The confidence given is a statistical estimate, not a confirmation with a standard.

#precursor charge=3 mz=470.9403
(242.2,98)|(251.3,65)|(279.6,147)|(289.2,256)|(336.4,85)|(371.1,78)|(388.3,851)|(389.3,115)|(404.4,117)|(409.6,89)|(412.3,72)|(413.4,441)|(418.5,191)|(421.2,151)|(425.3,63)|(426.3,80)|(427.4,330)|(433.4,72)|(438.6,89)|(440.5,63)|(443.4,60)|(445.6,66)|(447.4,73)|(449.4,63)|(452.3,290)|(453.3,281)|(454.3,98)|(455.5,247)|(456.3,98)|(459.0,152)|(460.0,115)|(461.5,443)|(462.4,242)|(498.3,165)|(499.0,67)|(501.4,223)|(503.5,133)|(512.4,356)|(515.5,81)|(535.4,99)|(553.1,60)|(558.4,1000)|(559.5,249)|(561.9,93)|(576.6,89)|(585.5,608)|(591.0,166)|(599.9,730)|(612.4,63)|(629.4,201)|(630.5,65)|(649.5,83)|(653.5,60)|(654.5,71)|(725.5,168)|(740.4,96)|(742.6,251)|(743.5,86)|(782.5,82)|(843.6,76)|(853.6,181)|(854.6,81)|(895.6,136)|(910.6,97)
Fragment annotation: 289.2 (y2), 388.3 (y3), 501.4 (y4), 251.3 (y4^2), 558.4 (y5), 336.4 (y6^2), 585.5 (y11^2), 649.5 (y12^2), 242.2 (b2), 653.5 (b6), 740.4 (b7), 853.6 (b8), 427.4 (b8^2), 910.6 (b9), 512.4 (b10^2), 561.9 (b11^2), 654.5 (y6-NH3), 449.4 (b4-H2O), 503.5 (b10-H2O^2), 553.1 (b11-H2O^2), 389.3 (y3 M+1), 559.5 (y5 M+1), 854.6 (b8 M+1)
Leading candidate: LKPQADSLGLVNR
Estimated probability: 99%
Chemical formula: C61H107N19O19
Monoisotopic mass: 1409.7991 Da
Precursor error: +0.0 ppm
Cleavages seen: 8 of 12
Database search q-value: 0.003
Observed mass: 1409.799 Da
Specificity: one end was not made by the enzyme
Residues the ladder does not order: P3-D6, N12-R13

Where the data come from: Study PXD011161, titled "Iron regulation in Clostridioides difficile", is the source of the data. The sample analysed here came from Clostridioides difficile 050-P50-2011. Sample details: material: cells (cytoplasmic proteome); genotype: wild type; treatment: high iron; dose: 15 µM iron; time: exponential growth phase; medium: Clostridium difficile minimal medium (CDMM). Enzyme: trypsin. The mass spectrometer used was LTQ Orbitrap Elite, with CID as the fragmentation method. Fragment tolerance: 0.5 m/z.